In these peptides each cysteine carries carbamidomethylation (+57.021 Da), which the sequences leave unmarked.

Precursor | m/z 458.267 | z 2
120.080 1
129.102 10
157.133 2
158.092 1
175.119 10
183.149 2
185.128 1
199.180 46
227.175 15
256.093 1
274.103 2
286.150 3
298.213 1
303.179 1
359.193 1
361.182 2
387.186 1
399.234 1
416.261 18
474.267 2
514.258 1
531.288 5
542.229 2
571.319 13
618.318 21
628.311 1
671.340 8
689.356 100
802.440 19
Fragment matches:
y1 175.119
y2 303.179
y3 416.261
y4 531.288
y5 618.318
y6 689.356
y7 802.440
b2 227.175
b3 298.213
y1-NH3 158.092
y2-NH3 286.150
y3-NH3 399.234
y4-NH3 514.258
y6-H2O 671.340
a2 199.180
int(LA-CO) 157.133
int(LA) 185.128
int(ASD-H2O) 256.093
int(ASD) 274.103
int(LASD) 387.186
Best match: LLASDLQR 0.50 or ILASDLQR 0.50
Precursor neutral mass: 914.519 Da

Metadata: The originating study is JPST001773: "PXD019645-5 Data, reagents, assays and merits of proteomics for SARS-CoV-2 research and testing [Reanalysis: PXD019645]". The peptides result from digestion with trypsin. Instrument for these spectra: Orbitrap Fusion Lumos.